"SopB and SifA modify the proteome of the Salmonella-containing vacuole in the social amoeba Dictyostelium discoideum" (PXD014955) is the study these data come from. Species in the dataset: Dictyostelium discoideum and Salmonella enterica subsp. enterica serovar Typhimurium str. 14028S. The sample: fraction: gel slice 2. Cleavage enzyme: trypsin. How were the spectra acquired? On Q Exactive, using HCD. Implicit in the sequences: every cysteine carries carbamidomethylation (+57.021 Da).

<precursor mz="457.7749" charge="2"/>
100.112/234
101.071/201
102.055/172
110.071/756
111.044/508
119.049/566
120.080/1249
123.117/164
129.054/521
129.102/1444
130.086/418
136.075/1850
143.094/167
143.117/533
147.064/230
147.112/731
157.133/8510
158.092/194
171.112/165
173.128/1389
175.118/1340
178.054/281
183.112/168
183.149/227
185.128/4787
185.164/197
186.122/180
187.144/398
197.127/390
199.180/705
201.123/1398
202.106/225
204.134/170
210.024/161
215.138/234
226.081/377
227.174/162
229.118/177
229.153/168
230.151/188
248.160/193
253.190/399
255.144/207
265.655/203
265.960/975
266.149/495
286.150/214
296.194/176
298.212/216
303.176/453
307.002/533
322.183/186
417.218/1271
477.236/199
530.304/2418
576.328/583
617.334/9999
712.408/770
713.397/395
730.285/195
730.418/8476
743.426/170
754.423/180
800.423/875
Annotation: 175.12 = y1 +R, 303.18 = y2 +Q, 417.22 = y3 +N, 530.30 = y4 +L, 265.66 = y4^2+, 617.33 = y5 +S, 730.42 = y6 +L, 185.13 = b2 +AL, 298.21 = b3 +L, 158.09 = y1-NH3, 286.15 = y2-NH3, 712.41 = y6-H2O, 713.40 = y6-NH3, 157.13 = a2, 173.13 = int. LS-CO, 183.11 = int. LS-H2O, 199.18 = int. LL-CO, 201.12 = int. LS, 227.17 = int. LL, 101.07 = immonium Q
Ranking:
1) ALLSLNQR (confidence 0.99)
PTMs: none | Precursor error: +0.8 ppm | Matched intensity: 70% | Cleavages seen: 6 of 7 | Source protein: Protein pirA (pirA, Q6UK63) | Observed mass: 913.535 Da | Order not shown by the fragments: A1-L2